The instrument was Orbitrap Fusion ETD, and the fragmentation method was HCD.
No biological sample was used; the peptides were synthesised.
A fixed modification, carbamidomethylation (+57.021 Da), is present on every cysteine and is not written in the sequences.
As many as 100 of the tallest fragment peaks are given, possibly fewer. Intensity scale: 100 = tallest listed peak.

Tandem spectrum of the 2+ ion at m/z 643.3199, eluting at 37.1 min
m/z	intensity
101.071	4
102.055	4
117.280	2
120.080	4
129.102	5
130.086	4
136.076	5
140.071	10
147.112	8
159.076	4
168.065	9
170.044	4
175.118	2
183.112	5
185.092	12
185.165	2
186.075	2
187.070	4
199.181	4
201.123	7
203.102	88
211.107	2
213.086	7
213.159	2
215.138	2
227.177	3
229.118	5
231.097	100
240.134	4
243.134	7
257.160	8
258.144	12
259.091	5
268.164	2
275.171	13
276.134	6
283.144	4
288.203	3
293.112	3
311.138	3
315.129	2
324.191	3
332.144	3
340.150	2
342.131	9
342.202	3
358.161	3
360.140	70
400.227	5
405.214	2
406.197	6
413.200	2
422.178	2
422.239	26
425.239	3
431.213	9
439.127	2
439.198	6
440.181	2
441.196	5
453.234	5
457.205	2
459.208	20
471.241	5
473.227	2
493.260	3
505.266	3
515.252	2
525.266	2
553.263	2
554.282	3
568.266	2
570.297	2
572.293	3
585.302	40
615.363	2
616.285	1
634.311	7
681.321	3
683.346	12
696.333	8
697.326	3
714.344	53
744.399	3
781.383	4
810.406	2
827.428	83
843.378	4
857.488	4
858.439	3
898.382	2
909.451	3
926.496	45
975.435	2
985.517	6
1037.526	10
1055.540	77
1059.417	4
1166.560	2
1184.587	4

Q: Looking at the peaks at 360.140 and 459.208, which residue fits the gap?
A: Here the gap is 99.068, a match for valine (V) with its residue mass of 99.068.

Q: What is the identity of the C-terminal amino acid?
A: K (lysine).

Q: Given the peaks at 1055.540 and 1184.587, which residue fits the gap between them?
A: A residue mass of 129.043, that of glutamate (E), matches the observed gap of 129.047.

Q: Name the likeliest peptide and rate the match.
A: TEEVIEYFQK
Certainty: confident

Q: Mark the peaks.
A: 231.097 (b2); 203.102 (a2); 827.428 (y6); 1055.540 (y8); 360.140 (b3); 714.344 (y5); 926.496 (y7); 585.302 (y4); 422.239 (y3); 459.208 (b4); 275.171 (y2); 258.144 (y2-NH3); 1037.526 (y8-H2O); 342.131 (b3-H2O); 431.213 (a4); 147.112 (y1); 257.160 (y2-H2O); 696.333 (y5-H2O); 634.311 (parent-H2O^2); 201.123 (int(EV-CO)); 243.134 (int(IE)); 213.086 (b2-H2O); 276.134 (int(FQ)); 406.197 (int(IEY)); 439.198 (int(YFQ)); 259.091 (int(EE)); 441.196 (b4-H2O); 136.076 (imm(Y)); 471.241 (int(EEVI)); 229.118 (int(EV)); 129.102 (y1-H2O); 120.080 (imm(F)); 102.055 (imm(E)); 1184.587 (y9); 101.071 (imm(Q)); 283.144 (int(YF-CO)); 130.086 (y1-NH3); 697.326 (y5-H2O M+1); 572.293 (b5); 293.112 (int(EY)); 342.202 (int(EVI)); 358.161 (int(EEV)); 324.191 (int(EVI-H2O)); 505.266 (int(VIEY)); 554.282 (b5-H2O); 311.138 (int(YF)); 332.144 (a3); 340.150 (int(EEV-H2O)); 213.159 (int(VI)); 810.406 (y6-NH3); 553.263 (int(IEYF)); 440.181 (int(EYF)); 211.107 (int(EV-H2O)); 1166.560 (y9-H2O); 185.165 (int(VI-CO)); 215.138 (int(IE-CO)); 405.214 (y3-NH3)

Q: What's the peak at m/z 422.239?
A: Peak m/z 422.239 -> y3: the last 3 residues (FQK), charge 1+.